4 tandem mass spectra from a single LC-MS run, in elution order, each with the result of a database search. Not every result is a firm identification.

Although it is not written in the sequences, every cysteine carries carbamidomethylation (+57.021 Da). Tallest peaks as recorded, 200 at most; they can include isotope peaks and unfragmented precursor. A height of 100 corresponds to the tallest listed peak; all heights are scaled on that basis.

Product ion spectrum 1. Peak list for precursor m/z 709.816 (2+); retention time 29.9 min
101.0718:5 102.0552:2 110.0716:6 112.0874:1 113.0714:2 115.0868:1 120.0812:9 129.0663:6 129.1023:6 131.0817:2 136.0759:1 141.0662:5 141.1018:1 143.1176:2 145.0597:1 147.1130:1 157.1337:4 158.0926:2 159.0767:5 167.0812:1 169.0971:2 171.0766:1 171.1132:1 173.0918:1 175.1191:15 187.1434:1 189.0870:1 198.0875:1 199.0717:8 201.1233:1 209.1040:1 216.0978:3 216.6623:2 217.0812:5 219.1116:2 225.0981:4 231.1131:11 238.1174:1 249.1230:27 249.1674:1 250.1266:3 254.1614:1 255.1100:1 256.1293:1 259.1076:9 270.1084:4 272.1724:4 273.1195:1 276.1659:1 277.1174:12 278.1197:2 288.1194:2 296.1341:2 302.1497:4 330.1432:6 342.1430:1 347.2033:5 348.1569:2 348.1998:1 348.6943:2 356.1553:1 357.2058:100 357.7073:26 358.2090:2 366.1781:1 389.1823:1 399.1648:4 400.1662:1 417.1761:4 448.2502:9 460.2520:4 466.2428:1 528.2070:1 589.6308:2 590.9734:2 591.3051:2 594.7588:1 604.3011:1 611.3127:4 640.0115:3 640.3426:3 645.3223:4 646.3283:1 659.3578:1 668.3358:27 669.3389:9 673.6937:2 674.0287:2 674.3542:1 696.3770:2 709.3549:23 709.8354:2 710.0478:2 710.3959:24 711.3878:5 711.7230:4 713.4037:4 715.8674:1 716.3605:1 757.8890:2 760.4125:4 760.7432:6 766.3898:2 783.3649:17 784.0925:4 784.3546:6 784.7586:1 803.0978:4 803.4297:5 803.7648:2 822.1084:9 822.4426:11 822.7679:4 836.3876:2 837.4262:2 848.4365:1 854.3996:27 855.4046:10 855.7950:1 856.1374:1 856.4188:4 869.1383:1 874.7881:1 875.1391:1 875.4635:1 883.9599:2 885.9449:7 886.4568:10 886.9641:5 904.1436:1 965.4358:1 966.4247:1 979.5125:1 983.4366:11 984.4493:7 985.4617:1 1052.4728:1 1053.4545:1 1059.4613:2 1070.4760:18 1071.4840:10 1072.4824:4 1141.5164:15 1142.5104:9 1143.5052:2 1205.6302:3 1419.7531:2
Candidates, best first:
#1 EFASEADGYTATR with an M+1 precursor: confident, 99%
Fragment ions: 175.1191 (y1); 276.1659 (y2); 347.2033 (y3); 448.2502 (y4); 611.3127 (y5); 668.3358 (y6); 783.3649 (y7); 854.3996 (y8); 983.4366 (y9); 1070.4760 (y10); 1141.5164 (y11); 277.1174 (b2); 348.1569 (b3); 158.0926 (y1-NH3); 836.3876 (y8-H2O); 965.4358 (y9-H2O); 966.4247 (y9-NH3); 1052.4728 (y10-H2O); 1053.4545 (y10-NH3); 259.1076 (b2-H2O); 330.1432 (b3-H2O); 417.1761 (b4-H2O); 102.0552 (a1); 249.1230 (a2); 270.1084 (internal ASE-H2O); 288.1194 (internal ASE); 112.0874 (imm R-NH3); 120.0812 (imm F); 136.0759 (imm Y); 250.1266 (a2+i); 278.1197 (b2+i); 669.3389 (y6+i); 855.4046 (y8+i); 1071.4840 (y10+i); 1072.4824 (y10+2i); 1142.5104 (y11+i); 1143.5052 (y11+2i)

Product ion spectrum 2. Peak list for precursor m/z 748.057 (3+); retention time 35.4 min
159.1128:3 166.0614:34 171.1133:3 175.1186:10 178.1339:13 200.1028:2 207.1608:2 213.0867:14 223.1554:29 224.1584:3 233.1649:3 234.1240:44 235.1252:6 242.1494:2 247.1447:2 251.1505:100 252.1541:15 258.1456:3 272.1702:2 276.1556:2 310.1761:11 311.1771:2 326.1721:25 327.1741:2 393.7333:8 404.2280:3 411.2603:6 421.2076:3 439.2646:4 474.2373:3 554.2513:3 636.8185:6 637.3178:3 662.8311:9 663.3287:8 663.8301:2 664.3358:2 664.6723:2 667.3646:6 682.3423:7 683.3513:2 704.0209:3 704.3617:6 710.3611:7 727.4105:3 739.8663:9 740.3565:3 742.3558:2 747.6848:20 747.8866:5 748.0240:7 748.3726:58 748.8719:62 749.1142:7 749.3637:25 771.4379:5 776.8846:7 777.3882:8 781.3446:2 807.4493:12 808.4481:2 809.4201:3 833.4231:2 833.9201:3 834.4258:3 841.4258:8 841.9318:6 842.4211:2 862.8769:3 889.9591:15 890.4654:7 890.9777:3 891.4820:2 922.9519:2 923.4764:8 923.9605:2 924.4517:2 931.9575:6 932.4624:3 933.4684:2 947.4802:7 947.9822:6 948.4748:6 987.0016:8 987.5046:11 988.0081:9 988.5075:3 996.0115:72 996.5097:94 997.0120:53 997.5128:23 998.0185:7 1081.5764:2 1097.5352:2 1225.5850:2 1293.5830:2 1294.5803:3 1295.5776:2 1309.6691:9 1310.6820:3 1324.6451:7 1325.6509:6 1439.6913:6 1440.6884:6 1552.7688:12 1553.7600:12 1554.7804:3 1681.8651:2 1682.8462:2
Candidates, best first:
#1 LHPDLILDVQSRGDKDEYK with an M+1 precursor: confident, 99%
Fragment ions: 310.1761 (y2); 554.2513 (y4); 682.3423 (y5); 1097.5352 (y9); 1225.5850 (y10); 1324.6451 (y11); 662.8311 (y11^2); 1439.6913 (y12); 1552.7688 (y13); 776.8846 (y13^2); 833.4231 (y14^2); 889.9591 (y15^2); 947.4802 (y16^2); 996.0115 (y17^2); 251.1505 (b2); 421.2076 (y3-H2O); 987.0016 (y17-H2O^2); 987.5046 (y17-NH3^2); 223.1554 (a2); 213.0867 (internal PD); 326.1721 (internal PDL); 667.3646 (internal PDLILD); 224.1584 (a2+i); 252.1541 (b2+i); 311.1771 (y2+i); 327.1741 (internal PDL+i); 663.3287 (y11^2+i); 663.8301 (y11^2+2i); 664.3358 (y11^2+3i); 683.3513 (y5+i); 777.3882 (y13^2+i); 833.9201 (y14^2+i); 834.4258 (y14^2+2i); 890.4654 (y15^2+i); 947.9822 (y16^2+i); 988.0081 (y17-NH3^2+i); 988.5075 (y17-NH3^2+2i); 996.5097 (y17^2+i); 997.0120 (y17^2+2i); 997.5128 (y17^2+3i); 1325.6509 (y11+i); 1440.6884 (y12+i); 1553.7600 (y13+i)

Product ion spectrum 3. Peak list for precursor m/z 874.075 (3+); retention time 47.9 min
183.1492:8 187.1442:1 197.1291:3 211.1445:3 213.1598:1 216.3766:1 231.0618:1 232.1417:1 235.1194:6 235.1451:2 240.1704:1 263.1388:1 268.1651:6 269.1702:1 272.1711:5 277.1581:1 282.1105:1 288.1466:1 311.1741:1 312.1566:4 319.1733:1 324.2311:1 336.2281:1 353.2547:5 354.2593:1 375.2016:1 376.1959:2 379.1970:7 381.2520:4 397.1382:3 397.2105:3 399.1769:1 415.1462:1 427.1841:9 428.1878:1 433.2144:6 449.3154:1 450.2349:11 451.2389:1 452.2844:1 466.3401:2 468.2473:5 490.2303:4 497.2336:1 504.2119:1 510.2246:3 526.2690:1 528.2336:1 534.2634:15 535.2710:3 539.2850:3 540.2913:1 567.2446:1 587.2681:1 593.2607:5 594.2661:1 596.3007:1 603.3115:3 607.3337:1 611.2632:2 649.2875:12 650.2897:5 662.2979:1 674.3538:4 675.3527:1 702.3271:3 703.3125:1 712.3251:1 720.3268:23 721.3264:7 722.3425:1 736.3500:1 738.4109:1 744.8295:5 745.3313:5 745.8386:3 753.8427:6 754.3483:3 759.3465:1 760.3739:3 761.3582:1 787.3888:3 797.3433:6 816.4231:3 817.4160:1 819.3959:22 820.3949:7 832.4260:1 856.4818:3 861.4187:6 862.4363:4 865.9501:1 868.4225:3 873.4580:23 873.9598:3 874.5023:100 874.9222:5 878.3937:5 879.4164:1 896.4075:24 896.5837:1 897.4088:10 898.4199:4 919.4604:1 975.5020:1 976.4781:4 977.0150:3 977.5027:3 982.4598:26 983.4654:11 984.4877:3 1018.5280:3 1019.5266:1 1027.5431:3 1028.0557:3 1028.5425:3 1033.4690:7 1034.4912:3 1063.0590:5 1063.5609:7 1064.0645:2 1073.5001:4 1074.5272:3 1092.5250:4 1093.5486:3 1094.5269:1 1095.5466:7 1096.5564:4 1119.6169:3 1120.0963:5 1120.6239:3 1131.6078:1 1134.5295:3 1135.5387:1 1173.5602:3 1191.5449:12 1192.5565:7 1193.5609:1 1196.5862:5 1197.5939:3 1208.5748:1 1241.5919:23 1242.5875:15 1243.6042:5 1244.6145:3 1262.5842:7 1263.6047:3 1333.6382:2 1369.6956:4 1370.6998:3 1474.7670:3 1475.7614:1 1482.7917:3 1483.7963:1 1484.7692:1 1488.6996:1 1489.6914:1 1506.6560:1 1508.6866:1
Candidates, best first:
#1 HPAWTGM[Oxidation]VPVDDTTLYVADTGGSGR with an M+1 precursor: likely, 80%
#2 HPAW[Oxidation]TGMVPVDDTTLYVADTGGSGR with an M+1 precursor: unlikely, 20%
Same sequence; the site is what is uncertain.
Fragment ions (top candidate): 232.1417 (y2); 319.1733 (y3); 376.1959 (y4); 433.2144 (y5); 534.2634 (y6); 649.2875 (y7); 720.3268 (y8); 819.3959 (y9); 982.4598 (y10); 1095.5466 (y11); 1196.5862 (y12); 1241.5919 (y24^2); 235.1194 (b2); 797.3433 (b7); 399.1769 (b7^2); 896.4075 (b8); 497.2336 (b9^2); 1092.5250 (b10); 712.3251 (b13^2); 702.3271 (y8-H2O); 703.3125 (y8-NH3); 288.1466 (b3-H2O); 878.3937 (b8-H2O); 1074.5272 (b10-H2O); 1506.6560 (b14-H2O); 753.8427 (b14-H2O^2); 1034.4912 (b19-H2O^2); 197.1291 (internal VP); 231.0618 (internal DD); 235.1451 (internal YV-CO); 263.1388 (internal YV); 312.1566 (internal PVD); 427.1841 (internal PVDD); 528.2336 (internal PVDDT); 428.1878 (internal PVDD+i); 535.2710 (y6+i); 650.2897 (y7+i); 721.3264 (y8+i); 754.3483 (b14-H2O^2+i); 820.3949 (y9+i); 897.4088 (b8+i); 898.4199 (b8+2i); 983.4654 (y10+i); 1096.5564 (y11+i); 1197.5939 (y12+i)

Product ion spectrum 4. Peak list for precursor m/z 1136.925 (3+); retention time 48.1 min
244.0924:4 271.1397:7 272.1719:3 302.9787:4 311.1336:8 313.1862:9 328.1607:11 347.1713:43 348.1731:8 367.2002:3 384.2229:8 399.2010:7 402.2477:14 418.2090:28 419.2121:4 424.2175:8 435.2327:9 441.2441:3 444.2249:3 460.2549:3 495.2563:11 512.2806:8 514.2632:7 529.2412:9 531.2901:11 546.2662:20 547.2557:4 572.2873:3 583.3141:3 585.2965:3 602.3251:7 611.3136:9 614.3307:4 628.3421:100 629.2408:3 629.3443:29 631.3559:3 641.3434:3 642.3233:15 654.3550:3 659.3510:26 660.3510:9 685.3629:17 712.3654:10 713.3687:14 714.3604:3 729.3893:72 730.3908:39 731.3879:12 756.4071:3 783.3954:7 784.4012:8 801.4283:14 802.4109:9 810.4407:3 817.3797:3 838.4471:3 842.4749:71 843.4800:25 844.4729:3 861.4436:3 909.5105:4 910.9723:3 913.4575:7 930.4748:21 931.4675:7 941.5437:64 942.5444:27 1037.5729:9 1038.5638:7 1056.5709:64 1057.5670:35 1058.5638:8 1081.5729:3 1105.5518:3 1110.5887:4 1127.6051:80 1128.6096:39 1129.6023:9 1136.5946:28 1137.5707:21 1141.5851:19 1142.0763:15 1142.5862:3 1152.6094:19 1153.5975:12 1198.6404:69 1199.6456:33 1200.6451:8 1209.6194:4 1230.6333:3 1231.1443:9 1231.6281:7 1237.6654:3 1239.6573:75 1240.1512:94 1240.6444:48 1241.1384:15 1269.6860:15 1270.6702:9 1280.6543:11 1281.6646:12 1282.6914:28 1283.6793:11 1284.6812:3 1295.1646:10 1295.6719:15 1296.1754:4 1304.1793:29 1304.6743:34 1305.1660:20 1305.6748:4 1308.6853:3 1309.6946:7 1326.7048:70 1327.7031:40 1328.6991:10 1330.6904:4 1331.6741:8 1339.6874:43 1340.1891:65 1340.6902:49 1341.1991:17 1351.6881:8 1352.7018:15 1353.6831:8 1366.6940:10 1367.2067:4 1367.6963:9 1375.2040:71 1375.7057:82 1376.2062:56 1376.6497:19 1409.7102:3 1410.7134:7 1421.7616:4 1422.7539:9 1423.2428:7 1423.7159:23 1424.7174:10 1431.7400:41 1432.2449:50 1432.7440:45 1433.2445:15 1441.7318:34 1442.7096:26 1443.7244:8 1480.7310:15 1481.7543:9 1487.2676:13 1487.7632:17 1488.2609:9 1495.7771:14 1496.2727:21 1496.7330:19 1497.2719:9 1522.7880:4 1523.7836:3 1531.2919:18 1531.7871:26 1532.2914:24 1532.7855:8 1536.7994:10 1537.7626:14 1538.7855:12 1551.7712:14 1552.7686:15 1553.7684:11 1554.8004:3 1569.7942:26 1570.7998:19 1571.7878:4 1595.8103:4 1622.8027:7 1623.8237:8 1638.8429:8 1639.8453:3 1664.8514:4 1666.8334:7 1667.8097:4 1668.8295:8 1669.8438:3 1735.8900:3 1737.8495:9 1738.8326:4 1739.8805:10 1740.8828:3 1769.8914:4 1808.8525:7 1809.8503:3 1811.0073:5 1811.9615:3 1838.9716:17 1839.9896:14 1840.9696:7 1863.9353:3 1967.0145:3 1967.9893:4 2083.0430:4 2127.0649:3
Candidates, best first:
#1 FAQAQLAAEPVRPTSATVQDGAAADVLTPEQVR with an M+1 precursor: confident, 99%
Fragment ions: 402.2477 (y3); 531.2901 (y4); 628.3421 (y5); 729.3893 (y6); 842.4749 (y7); 941.5437 (y8); 1056.5709 (y9); 1127.6051 (y10); 1198.6404 (y11); 1269.6860 (y12); 1326.7048 (y13); 1441.7318 (y14); 1569.7942 (y15); 1668.8295 (y16); 1769.8914 (y17); 1840.9696 (y18); 1141.5851 (y22^2); 1239.6573 (y24^2); 1304.1793 (y25^2); 1339.6874 (y26^2); 1375.2040 (y27^2); 1431.7400 (y28^2); 1495.7771 (y29^2); 1531.2919 (y30^2); 347.1713 (b3); 418.2090 (b4); 546.2662 (b5); 659.3510 (b6); 801.4283 (b8); 930.4748 (b9); 1282.6914 (b12); 784.4012 (b15^2); 1638.8429 (b16); 1739.8805 (b17); 1838.9716 (b18); 1967.0145 (b19); 1105.5518 (b22^2); 514.2632 (y4-NH3); 611.3136 (y5-NH3); 1110.5887 (y10-NH3); 1308.6853 (y13-H2O); 1309.6946 (y13-NH3); 1423.7159 (y14-H2O); 1551.7712 (y15-H2O); 1552.7686 (y15-NH3); 1230.6333 (y24-H2O^2); 1231.1443 (y24-NH3^2); 1295.1646 (y25-H2O^2); 1330.6904 (y26-H2O^2); 1366.6940 (y27-NH3^2); 1422.7539 (y28-H2O^2); 1487.2676 (y29-NH3^2); 1522.7880 (y30-NH3^2); 529.2412 (b5-NH3); 641.3434 (b6-H2O); 642.3233 (b6-NH3); 712.3654 (b7-H2O); 713.3687 (b7-NH3); 913.4575 (b9-NH3); 861.4436 (b17-H2O^2); 910.9723 (b18-H2O^2); 1331.6741 (b27-NH3^2); 631.3559 (a6); 1136.5946 (prec^3); 244.0924 (internal QD); 271.1397 (internal AQA); 313.1862 (internal AQL); 328.1607 (internal QAQ); 384.2229 (internal AQLA); 399.2010 (internal AQAQ); 441.2441 (internal QAQL); 348.1731 (b3+i); 419.2121 (b4+i); 629.3443 (y5+i); 660.3510 (b6+i); 730.3908 (y6+i); 731.3879 (y6+2i); 843.4800 (y7+i); 942.5444 (y8+i); 1057.5670 (y9+i); 1058.5638 (y9+2i); 1128.6096 (y10+i); 1199.6456 (y11+i); 1200.6451 (y11+2i); 1240.1512 (y24^2+i); 1240.6444 (y24^2+2i); 1241.1384 (y24^2+3i); 1295.6719 (y25-H2O^2+i); 1296.1754 (y25-H2O^2+2i); 1304.6743 (y25^2+i); 1305.1660 (y25^2+2i); 1305.6748 (y25^2+3i); 1327.7031 (y13+i); 1328.6991 (y13+2i); 1340.1891 (y26^2+i); 1340.6902 (y26^2+2i); 1341.1991 (y26^2+3i); 1367.2067 (y27-NH3^2+i); 1375.7057 (y27^2+i); 1376.2062 (y27^2+2i); 1424.7174 (y14-H2O+i); 1432.2449 (y28^2+i); 1432.7440 (y28^2+2i); 1433.2445 (y28^2+3i); 1487.7632 (y29-NH3^2+i); 1488.2609 (y29-NH3^2+2i); 1496.2727 (y29^2+i); 1531.7871 (y30^2+i); 1532.2914 (y30^2+2i); 1532.7855 (y30^2+3i); 1553.7684 (y15-NH3+i); 1570.7998 (y15+i); 1639.8453 (b16+i); 1669.8438 (y16+i); 1740.8828 (b17+i); 1839.9896 (b18+i)

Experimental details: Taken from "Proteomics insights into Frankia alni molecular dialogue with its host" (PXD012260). The sample material stems from Frankia alni ACN14a. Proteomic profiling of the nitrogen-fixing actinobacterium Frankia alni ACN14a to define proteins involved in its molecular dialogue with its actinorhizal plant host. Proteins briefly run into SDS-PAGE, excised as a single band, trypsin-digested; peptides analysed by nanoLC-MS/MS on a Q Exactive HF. Sample conditions: strain: ACN14a. Digest: trypsin.